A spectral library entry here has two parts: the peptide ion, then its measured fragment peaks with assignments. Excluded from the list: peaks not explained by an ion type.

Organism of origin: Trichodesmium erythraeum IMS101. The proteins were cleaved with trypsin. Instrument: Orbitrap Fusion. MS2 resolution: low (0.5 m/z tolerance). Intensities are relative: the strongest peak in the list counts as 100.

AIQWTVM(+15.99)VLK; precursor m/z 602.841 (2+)
157.10: 100% a2
706.34: 44% y6
892.43: 36% y7
147.06: 34% y1
506.25: 33% y4
185.12: 30% b2
605.30: 21% y5
893.51: 18% y7+i
260.19: 17% y2
359.19: 16% y3
707.33: 15% y6+i
507.27: 14% y4+i
1020.45: 14% y8
1003.44: 13% y8-NH3
313.19: 13% b3
Reliability: very strong, 99%

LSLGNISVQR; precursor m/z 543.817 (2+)
773.39: 100% y7
886.47: 47% y8
489.21: 40% y4
774.38: 40% y7+i
602.36: 30% y5
173.09: 30% a2
201.14: 29% b2
716.39: 27% y6
887.44: 22% y8+i
973.48: 20% y9
175.12: 19% y1
585.30: 18% y5-NH3
183.14: 15% b2-H2O
756.39: 15% y7-NH3
974.48: 15% y9+i
286.09: 12% a3 or y2-NH3
490.31: 11% y4+i
285.16: 9% y2-H2O
699.40: 9% y6-NH3
296.12: 9% b3-H2O
385.10: 7% y3-NH3
Reliability: very strong, 99%

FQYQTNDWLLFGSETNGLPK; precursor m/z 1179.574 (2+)
276.06: 100% b2
902.44: 59% y9
629.28: 48% y6
244.13: 47% y2
357.15: 42% y3
1049.37: 37% y10
227.05: 36% y2-NH3
414.25: 32% y4
789.31: 31% y14²⁺
226.13: 30% y2-H2O
439.25: 29% b3
528.32: 25% y5
1050.48: 23% y10+i
1275.65: 22% y12
731.27: 22% y13²⁺
Reliability: very strong, 99%